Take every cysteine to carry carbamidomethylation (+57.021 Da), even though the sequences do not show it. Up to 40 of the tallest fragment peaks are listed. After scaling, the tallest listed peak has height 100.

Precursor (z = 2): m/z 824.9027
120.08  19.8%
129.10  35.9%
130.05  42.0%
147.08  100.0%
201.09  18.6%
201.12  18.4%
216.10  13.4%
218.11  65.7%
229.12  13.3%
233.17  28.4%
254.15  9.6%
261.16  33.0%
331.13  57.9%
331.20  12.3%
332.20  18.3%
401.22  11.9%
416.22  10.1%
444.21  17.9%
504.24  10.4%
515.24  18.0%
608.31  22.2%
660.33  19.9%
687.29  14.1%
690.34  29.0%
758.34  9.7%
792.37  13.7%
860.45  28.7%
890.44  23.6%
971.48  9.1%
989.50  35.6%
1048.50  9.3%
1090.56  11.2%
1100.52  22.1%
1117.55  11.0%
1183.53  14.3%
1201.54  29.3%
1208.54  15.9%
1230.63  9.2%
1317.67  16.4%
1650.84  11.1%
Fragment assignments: 201.12: a2, 229.12: b2, 1208.54: y11
Possible sequences:
1) DLLVAAQTEESDTTR (0.60)
2) MATDQLEAPVAEFAR (0.10)
Different peptides fit this precursor.
Observed mass: 1647.791 Da

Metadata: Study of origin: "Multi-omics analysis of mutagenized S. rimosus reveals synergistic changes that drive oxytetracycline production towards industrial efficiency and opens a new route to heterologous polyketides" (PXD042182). Organism(s): Streptomyces rimosus subsp. rimosus. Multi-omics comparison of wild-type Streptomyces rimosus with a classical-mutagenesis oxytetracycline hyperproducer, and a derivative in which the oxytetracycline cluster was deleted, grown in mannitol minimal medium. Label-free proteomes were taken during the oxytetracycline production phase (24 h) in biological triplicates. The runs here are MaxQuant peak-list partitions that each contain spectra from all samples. Recorded for this sample: material: cells. The enzyme used for digestion was trypsin. Source instrument: Q Exactive HF. Fragment peaks have been charge-reduced to 1+ wherever their charge could be determined.